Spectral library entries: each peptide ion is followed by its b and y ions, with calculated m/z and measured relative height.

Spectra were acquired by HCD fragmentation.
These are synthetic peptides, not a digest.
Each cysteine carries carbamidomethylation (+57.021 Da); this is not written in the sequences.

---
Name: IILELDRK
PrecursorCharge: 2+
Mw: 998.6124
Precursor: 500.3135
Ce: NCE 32
m_z: [147.113, 227.175, 303.214, 330.687, 340.259, 387.229, 418.241, 443.771, 469.302, 531.325, 660.367, 773.452, 886.536]
ab: [2, 40, 13, 1, 3, 20, 6, 11, 2, 20, 34, 100, 11]
label: ["y1+", "b2+", "y2+", "y5++", "b3+", "y6++", "y3+", "y7++", "b4+", "y4+", "y5+", "y6+", "y7+"]

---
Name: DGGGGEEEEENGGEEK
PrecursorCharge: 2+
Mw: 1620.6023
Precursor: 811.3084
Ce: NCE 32
m_z: [147.113, 173.056, 230.077, 276.155, 287.099, 344.120, 405.198, 462.219, 473.163, 519.241, 575.231, 602.205, 633.284, 639.752, 696.773, 725.284, 731.248, 753.795, 762.326, 860.290, 891.369, 989.333, 1020.412, 1103.376, 1149.454, 1160.397, 1278.497, 1335.518, 1392.540]
ab: [17, 16, 30, 29, 29, 26, 10, 25, 31, 71, 1, 22, 71, 2, 6, 6, 17, 5, 70, 11, 94, 7, 100, 1, 99, 1, 28, 26, 9]
label: ["y1+", "b2+", "b3+", "y2+", "b4+", "b5+", "y3+", "y4+", "b6+", "y5+", "y10++", "b7+", "y6+", "y11++", "y13++", "y14++", "b8+", "y15++", "y7+", "b9+", "y8+", "b10+", "y9+", "b11+", "y10+", "b12+", "y11+", "y12+", "y13+"]

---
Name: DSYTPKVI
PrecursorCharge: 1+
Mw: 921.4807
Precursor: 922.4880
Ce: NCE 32
m_z: [203.066, 231.170, 359.265, 366.130, 456.318, 467.177, 557.366, 692.325, 791.393, 807.461]
ab: [3, 5, 16, 11, 100, 22, 10, 5, 32, 4]
label: ["b2+", "y2+", "y3+", "b3+", "y4+", "b4+", "y5+", "b6+", "b7+", "y7+"]

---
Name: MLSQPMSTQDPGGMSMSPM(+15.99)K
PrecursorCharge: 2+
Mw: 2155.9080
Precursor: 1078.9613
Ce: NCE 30
m_z: [147.113, 245.132, 294.148, 332.164, 391.201, 460.222, 478.233, 557.275, 696.305, 827.346, 849.354, 884.367, 941.389, 1038.442, 1119.481, 1153.469, 1281.527, 1382.575, 1469.607, 1697.700]
ab: [1, 44, 2, 12, 37, 9, 16, 2, 11, 5, 33, 6, 3, 100, 5, 16, 9, 9, 12, 19]
label: ["y1+", "b2+", "y2+", "b3+", "y3+", "b4+", "y4+", "b5+", "y6+", "y7+", "y16++", "y8+", "y9+", "y10+", "b10+", "y11+", "y12+", "y13+", "y14+", "y16+"]

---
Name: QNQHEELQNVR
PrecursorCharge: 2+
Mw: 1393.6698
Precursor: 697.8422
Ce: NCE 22
m_z: [175.119, 243.109, 371.167, 388.230, 508.226, 512.762, 516.289, 576.791, 629.373, 633.813, 637.269, 758.416, 766.311, 879.396, 887.458, 1007.454, 1024.517, 1152.576]
ab: [38, 57, 36, 38, 23, 26, 43, 64, 51, 38, 39, 80, 38, 33, 84, 39, 100, 23]
label: ["y1+", "b2+", "b3+", "y3+", "b4+", "y8++", "y4+", "y9++", "y5+", "y10++", "b5+", "y6+", "b6+", "b7+", "y7+", "b8+", "y8+", "y9+"]

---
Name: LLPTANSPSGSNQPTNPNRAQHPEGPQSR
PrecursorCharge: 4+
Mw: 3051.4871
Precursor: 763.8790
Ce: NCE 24
m_z: [227.175, 385.693, 595.963, 737.369, 770.379, 786.043, 815.053, 853.068, 876.747, 893.441, 910.429, 942.780]
ab: [25, 17, 8, 8, 17, 83, 33, 33, 33, 33, 17, 100]
label: ["b2+", "y7++", "y16+++", "y13++", "y7+", "y22+++", "y23+++", "y24+++", "y25+++", "y16++", "y26+++", "y27+++"]

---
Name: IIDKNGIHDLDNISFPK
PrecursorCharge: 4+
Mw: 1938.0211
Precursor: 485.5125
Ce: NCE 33
m_z: [147.113, 227.175, 239.637, 244.166, 342.202, 391.234, 446.256, 467.256, 478.266, 503.769, 560.311, 565.962, 584.340, 591.350, 609.320, 617.825, 641.362, 674.846, 754.446, 891.505]
ab: [13, 12, 2, 100, 3, 17, 2, 2, 57, 13, 3, 2, 1, 3, 3, 21, 1, 25, 2, 2]
label: ["y1+", "b2+", "y4++", "y2+", "b3+", "y3+", "b8++", "y8++", "y4+", "b9++", "b10++", "b15+++", "b5+", "y5+", "y16+++", "b11++", "b6+", "b12++", "b7+", "b8+"]

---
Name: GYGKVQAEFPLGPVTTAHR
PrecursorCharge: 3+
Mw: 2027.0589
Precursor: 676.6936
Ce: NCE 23
m_z: [136.074, 391.219, 419.730, 484.263, 490.745, 524.799, 539.272, 585.310, 595.814, 598.333, 624.325, 633.336, 698.373, 704.373, 762.402, 781.432, 811.936, 833.415, 838.453, 904.494, 951.537, 980.484, 1048.590, 1190.620, 1247.642]
ab: [6, 53, 47, 12, 18, 100, 29, 18, 18, 29, 29, 12, 6, 6, 12, 71, 12, 35, 59, 12, 18, 65, 29, 18, 18]
label: ["Y immonium", "y7++", "y8++", "y4+", "b9++", "y10++", "b10++", "y5+", "b11++", "y11++", "b12++", "b6+", "y13++", "b7+", "y14++", "y7+", "y15++", "b8+", "y8+", "y17++", "y9+", "b9+", "y10+", "b11+", "b12+"]

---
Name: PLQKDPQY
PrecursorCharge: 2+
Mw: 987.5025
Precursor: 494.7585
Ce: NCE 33
m_z: [182.081, 211.144, 291.666, 310.140, 339.203, 340.192, 404.222, 407.193, 446.232, 467.298, 522.219, 582.325, 650.314, 679.377, 778.373, 807.436, 891.457]
ab: [44, 55, 9, 10, 32, 19, 26, 100, 3, 8, 22, 55, 29, 5, 39, 12, 25]
label: ["y1+", "b2+", "b5++", "y2+", "b3+", "b6++", "b7++", "y3+", "y7++", "b4+", "y4+", "b5+", "y5+", "b6+", "y6+", "b7+", "y7+"]

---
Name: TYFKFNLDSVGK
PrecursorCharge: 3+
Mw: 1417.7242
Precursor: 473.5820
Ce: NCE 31
m_z: [147.113, 204.134, 265.118, 303.203, 390.235, 412.187, 504.280, 505.262, 577.814, 618.346, 659.346, 687.350, 732.389, 801.393, 879.457, 1007.552]
ab: [12, 48, 20, 12, 35, 2, 55, 40, 58, 20, 18, 2, 30, 5, 100, 12]
label: ["y1+", "y2+", "b2+", "y3+", "y4+", "b3+", "y9++", "y5+", "y10++", "y6+", "y11++", "b5+", "y7+", "b6+", "y8+", "y9+"]

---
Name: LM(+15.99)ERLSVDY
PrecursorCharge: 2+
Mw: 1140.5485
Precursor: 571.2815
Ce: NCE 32
m_z: [182.081, 261.127, 273.639, 297.108, 330.181, 373.697, 390.169, 396.177, 423.231, 480.745, 546.270, 659.354, 746.387, 752.394, 845.455, 881.436, 960.482, 1028.472]
ab: [100, 11, 2, 77, 3, 14, 1, 1, 1, 14, 15, 11, 50, 6, 46, 41, 56, 18]
label: ["y1+", "b2+", "b4++", "y2+", "b5++", "b6++", "b3+", "y3+", "b7++", "b8++", "b4+", "b5+", "b6+", "y6+", "b7+", "y7+", "b8+", "y8+"]

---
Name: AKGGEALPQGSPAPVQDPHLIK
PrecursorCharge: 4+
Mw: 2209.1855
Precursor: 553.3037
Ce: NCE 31
m_z: [147.113, 200.139, 257.635, 260.197, 304.200, 314.182, 361.713, 362.703, 373.281, 405.568, 425.743, 426.732, 434.579, 443.225, 455.243, 475.277, 498.759, 510.340, 514.262, 523.803, 528.623, 559.322, 582.804, 607.393, 607.848, 627.346, 651.364, 679.875, 680.865, 722.420, 724.399, 792.431, 850.478, 852.457, 909.479, 949.547, 996.511, 1046.599, 1117.636, 1214.689, 1358.743]
ab: [12, 7, 1, 9, 23, 3, 1, 3, 7, 11, 4, 5, 2, 10, 10, 2, 4, 4, 38, 100, 17, 11, 2, 68, 37, 94, 5, 4, 2, 15, 6, 13, 33, 7, 6, 10, 6, 37, 3, 5, 1]
label: ["y1+", "b2+", "b6++", "y2+", "y5++", "b4+", "y6++", "b8++", "y3+", "y11+++", "y7++", "b9++", "y12+++", "b5+", "b10++", "y8++", "b11++", "y4+", "b6+", "y9++", "y15+++", "y10++", "b13++", "y5+", "y11++", "b7+", "y12++", "y13++", "b15++", "y6+", "b8+", "y15++", "y7+", "b9+", "b10+", "y8+", "b11+", "y9+", "y10+", "y11+", "y13+"]

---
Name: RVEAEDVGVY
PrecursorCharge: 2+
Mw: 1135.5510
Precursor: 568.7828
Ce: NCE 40
m_z: [182.081, 256.177, 281.150, 293.153, 350.667, 385.219, 456.257, 585.299, 700.326, 799.394, 856.416, 955.484]
ab: [92, 3, 4, 3, 2, 9, 5, 12, 100, 9, 88, 5]
label: ["y1+", "b2+", "y2+", "b5++", "b6++", "b3+", "b4+", "b5+", "b6+", "b7+", "b8+", "b9+"]